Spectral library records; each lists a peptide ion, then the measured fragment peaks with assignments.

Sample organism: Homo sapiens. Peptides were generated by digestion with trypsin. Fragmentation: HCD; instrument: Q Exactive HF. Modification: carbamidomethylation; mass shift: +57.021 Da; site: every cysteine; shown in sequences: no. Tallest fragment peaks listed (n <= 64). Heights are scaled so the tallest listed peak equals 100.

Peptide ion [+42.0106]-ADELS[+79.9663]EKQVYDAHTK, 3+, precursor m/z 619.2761
129.103 25 y1-H2O
136.076 34 Imm-Y
147.113 22 y1
217.082 19 int(DE-CO)
229.082 35 b2
245.077 65 int(DE)
248.161 30 y2
327.167 12
385.220 21 y3
394.779 51
456.258 32 y4
571.283 46 y5
658.318 37
700.863 26 y12-H3PO4 2+
716.338 23 y6-H2O
734.348 69 y6
797.368 19 b7-H3PO4
822.899 29 y14-H3PO4 2+
833.417 32 y7
845.429 19
925.428 21 b8-H3PO4
944.450 22 y8-NH3
961.475 28 y8
1579.101 100
Reliability: 0.99

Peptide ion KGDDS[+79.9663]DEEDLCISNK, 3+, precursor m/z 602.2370
127.087 22
129.103 38 y1-H2O
133.043 25 Imm-C(cam)
175.677 12
201.124 12 int(IS)
246.127 19 int(LC-CO)
261.156 28 y2
274.122 24 int(LC)
303.055 25
331.161 12 y3-NH3
348.188 67 y3
395.264 23
395.279 26
461.272 58 y4
600.227 56 b6-H3PO4
621.303 100 y5
729.268 45 b12 2+
734.386 22 y6
849.414 28 y7
858.314 21 b8-H3PO4
973.339 57 b9-H3PO4
1071.314 40 b9
1581.047 71
1581.172 31
Reliability: 0.99